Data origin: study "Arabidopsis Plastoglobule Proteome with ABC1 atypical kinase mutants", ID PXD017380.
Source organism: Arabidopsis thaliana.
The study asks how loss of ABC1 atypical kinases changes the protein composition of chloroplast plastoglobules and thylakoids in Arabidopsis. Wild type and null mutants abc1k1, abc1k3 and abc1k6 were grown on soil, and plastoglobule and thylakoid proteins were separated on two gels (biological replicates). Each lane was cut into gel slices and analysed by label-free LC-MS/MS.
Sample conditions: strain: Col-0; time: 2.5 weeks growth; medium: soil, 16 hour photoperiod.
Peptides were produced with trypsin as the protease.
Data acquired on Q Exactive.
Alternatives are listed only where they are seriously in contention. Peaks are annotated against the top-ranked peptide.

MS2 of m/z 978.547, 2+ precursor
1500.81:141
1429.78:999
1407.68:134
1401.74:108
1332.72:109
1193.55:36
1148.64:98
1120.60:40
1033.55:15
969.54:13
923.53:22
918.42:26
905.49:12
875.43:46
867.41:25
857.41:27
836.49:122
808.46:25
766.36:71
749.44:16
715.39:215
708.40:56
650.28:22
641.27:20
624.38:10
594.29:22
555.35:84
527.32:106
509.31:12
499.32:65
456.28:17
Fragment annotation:
555.35 → y5
836.49 → y8
923.53 → y9
1148.64 → y11
1332.72 → y13
1429.78 → y14
715.39 → y14²⁺
1500.81 → y15
456.28 → b4
527.32 → b5
624.38 → b6
808.46 → b8
1120.60 → b11
1401.74 → b14
905.49 → b18²⁺
509.31 → b5-H2O
499.32 → a5
969.54 → prec-H2O²⁺
594.29 → int. PPSPQS
Proposed peptide: KLDVAPPSPQSPPSPPTLK
Probability correct: 90%
Modified residues: none
Elemental formula: C89H146N22O27
Calculated monoisotopic mass: 1955.0728 Da
Cleavages seen: 8 of 18
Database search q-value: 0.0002